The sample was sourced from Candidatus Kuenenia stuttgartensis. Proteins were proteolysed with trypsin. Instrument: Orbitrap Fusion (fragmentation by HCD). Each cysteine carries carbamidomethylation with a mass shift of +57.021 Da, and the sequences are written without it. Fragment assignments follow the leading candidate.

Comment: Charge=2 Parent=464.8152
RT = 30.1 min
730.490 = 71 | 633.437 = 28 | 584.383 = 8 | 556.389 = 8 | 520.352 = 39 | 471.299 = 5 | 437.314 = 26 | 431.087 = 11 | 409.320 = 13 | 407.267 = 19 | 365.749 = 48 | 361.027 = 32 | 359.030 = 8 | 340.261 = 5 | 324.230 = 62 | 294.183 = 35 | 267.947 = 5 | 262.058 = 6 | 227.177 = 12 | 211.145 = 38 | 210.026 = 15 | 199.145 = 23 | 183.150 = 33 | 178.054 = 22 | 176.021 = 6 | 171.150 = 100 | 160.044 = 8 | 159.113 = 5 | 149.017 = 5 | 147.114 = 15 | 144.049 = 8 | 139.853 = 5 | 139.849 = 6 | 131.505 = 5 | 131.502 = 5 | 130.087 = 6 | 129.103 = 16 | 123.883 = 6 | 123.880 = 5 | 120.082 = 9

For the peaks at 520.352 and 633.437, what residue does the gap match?
The residue mass of leucine or isoleucine (L/I) is 113.084, which matches the gap of 113.085.

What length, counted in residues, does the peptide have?
Residues: 8.

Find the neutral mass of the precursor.
The expression (m/z − 1.00728) × 2 evaluates to 927.616 Da.

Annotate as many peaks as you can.
147.114 [y(1)], 294.183 [y(2)], 407.267 [y(3)], 520.352 [y(4)], 633.437 [y(5)], 730.490 [y(6)], 365.749 [y(6)(2+)], 199.145 [b(2)], 129.103 [y(1)-H2O], 130.087 [y(1)-NH3], 171.150 [a(2)], 183.150 [internal PL-CO], 211.145 [internal PL], 227.177 [internal LL], 324.230 [internal PLL], 340.261 [internal LLL], 437.314 [internal PLLL], 584.383 [internal PLLLF], 120.082 [immonium F]

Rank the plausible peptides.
{"VVPLLLFK": 0.99}

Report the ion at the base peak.
The peak at m/z 171.150 comes from a(2), that is, the first 2 residues (VV), charge 1+, minus CO.

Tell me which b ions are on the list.
b2.

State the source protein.
Putative sirohydrochlorin cobaltochelatase (KsCSTR_23830, Q1Q3S4, Kuenenia stuttgartiensis), residues 66 to 73.

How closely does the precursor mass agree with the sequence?
Error +0.1 ppm vs. calculated m/z 464.8151.